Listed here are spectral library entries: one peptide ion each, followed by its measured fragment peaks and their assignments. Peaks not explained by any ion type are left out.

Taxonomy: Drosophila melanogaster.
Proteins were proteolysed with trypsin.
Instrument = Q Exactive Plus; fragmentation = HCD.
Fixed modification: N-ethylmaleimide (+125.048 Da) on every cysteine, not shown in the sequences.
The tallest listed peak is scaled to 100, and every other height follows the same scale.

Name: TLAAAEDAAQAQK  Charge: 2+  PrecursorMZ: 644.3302
```text
1073.521 | 52 y11
1002.482 | 25 y10
931.449 | 38 y9
860.411 | 22 y8
731.369 | 17 y7
635.323 | 4 parent-H2O 2+
616.342 | 14 y6
545.304 | 8 y5
357.214 | 16 b4
346.209 | 13 y3
339.202 | 4 b4-H2O
286.176 | 43 b3
258.145 | 6 y2-NH3
215.139 | 62 b2
214.119 | 7 internal-AAA
201.087 | 4 internal-AE
187.144 | 100 a2
147.113 | 14 y1
143.082 | 8 internal-AA
129.102 | 12 y1-H2O
115.087 | 5 internal-AA-CO
102.055 | 7 E immonium
101.071 | 9 Q immonium
```
Match confidence: 99%

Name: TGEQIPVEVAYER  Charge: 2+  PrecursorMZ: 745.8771
```text
1203.633 | 2 y10
1075.577 | 8 y9
962.494 | 100 y8
944.489 | 2 y8-H2O
865.442 | 2 y7
766.372 | 2 y6
637.331 | 4 y5
538.262 | 3 y4
529.262 | 12 b5
512.237 | 2 b5-NH3
511.251 | 4 b5-H2O
501.266 | 9 a5
481.749 | 3 y8 2+
416.178 | 27 b4
398.168 | 4 b4-H2O
388.183 | 2 a4
326.170 | 3 internal-PVE
315.130 | 4 internal-GEQ
288.119 | 10 b3
258.109 | 8 internal-EQ
242.150 | 2 internal-QI
240.098 | 4 internal-EQ-H2O
214.155 | 3 internal-QI-CO
187.072 | 3 internal-GE
175.119 | 5 y1
159.077 | 5 b2
```
Match confidence: 99%

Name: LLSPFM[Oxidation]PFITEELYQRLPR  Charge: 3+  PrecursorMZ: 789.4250
```text
1070.549 | 32 y17 2+
1038.549 | 32 y17-CH4SO 2+
1027.032 | 29 y16 2+
995.033 | 30 y16-CH4SO 2+
978.505 | 16 y15 2+
946.506 | 12 y15-CH4SO 2+
904.971 | 26 y14 2+
872.973 | 21 y14-CH4SO 2+
831.454 | 100 y13 2+
782.927 | 4 y12 2+
714.035 | 26 y17 3+
709.395 | 4 y11 2+
685.024 | 39 y16 3+
652.852 | 5 y10 2+
479.196 | 7 internal-SPFM[Oxidation]
392.164 | 13 internal-PFM[Oxidation]
332.160 | 6 internal-SPF
314.207 | 7 b3
314.150 | 10 internal-SPF-H2O
245.129 | 9 internal-PF
227.175 | 25 b2
217.134 | 10 internal-PF-CO
215.139 | 4 internal-IT
201.123 | 5 internal-LS
199.181 | 33 a2
185.092 | 5 internal-SP
175.119 | 4 y1
```
Match confidence: 99%

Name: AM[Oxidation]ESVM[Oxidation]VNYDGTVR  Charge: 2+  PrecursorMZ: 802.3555
```text
1385.641 | 43 y12
1321.643 | 20 y12-CH4SO
1256.594 | 44 y11
1192.604 | 9 y11-CH4SO
1169.561 | 29 y10
1105.563 | 14 y10-CH4SO
1070.493 | 100 y9
1006.495 | 48 y9-CH4SO
923.458 | 78 y8
824.390 | 100 y7
770.359 | 31 parent-CH4SO 2+
710.344 | 22 y6
693.322 | 10 y12 2+
547.284 | 29 y5
534.225 | 15 b5
516.212 | 20 b5-H2O
435.155 | 17 b4
432.257 | 46 y4
417.145 | 19 b4-H2O
348.123 | 30 b3
284.124 | 19 b3-CH4SO
277.086 | 15 internal-M[Oxidation]E
219.080 | 73 b2
175.119 | 28 y1
155.081 | 16 b2-CH4SO
```
Match confidence: 99%

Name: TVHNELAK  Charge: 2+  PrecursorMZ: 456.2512
```text
765.384 | 3 b7
711.379 | 38 y6
694.353 | 4 b6
693.367 | 3 y6-H2O
581.270 | 4 b5
574.320 | 11 y5
494.236 | 6 internal-HNEL
460.277 | 3 y4
447.246 | 5 parent-H2O 2+
405.727 | 11 y7 2+
381.152 | 3 internal-HNE
356.193 | 100 y6 2+
338.183 | 7 b3
331.235 | 4 y3
320.172 | 3 b3-H2O
252.110 | 4 internal-HN
218.150 | 10 y2
201.124 | 15 b2
200.140 | 3 y2-H2O
173.129 | 77 a2
147.113 | 26 y1
130.087 | 13 y1-NH3
129.103 | 24 y1-H2O
110.072 | 18 H immonium
101.108 | 2 K immonium
86.097 | 9 L/I immonium
84.081 | 13 K-NH3 immonium
74.061 | 4 a1
72.082 | 4 V immonium
```
Match confidence: 99%